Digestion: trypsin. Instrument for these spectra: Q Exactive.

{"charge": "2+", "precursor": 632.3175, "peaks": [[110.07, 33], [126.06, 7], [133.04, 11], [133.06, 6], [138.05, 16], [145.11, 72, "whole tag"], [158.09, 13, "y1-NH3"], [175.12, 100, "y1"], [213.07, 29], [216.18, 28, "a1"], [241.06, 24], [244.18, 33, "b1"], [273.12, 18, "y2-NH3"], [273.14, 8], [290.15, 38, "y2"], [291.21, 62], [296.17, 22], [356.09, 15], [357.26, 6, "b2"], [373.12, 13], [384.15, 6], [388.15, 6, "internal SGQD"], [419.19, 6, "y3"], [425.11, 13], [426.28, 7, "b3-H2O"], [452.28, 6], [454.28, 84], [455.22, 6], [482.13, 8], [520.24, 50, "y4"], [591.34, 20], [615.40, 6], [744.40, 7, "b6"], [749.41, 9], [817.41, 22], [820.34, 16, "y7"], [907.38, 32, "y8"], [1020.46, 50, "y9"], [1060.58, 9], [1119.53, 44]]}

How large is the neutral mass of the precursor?
The expression (m/z − 1.00728) × 2 evaluates to 1262.620 Da.

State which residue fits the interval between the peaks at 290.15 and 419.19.
The separation is 129.04, consistent with glutamate (E) at residue mass 129.04.

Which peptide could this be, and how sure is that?
[+144.1021]-VLSGQDTEDR, probability 99%

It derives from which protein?
Vesicle transport protein SFT2B (Sft2d2, Q8VD57), residues 7 to 16.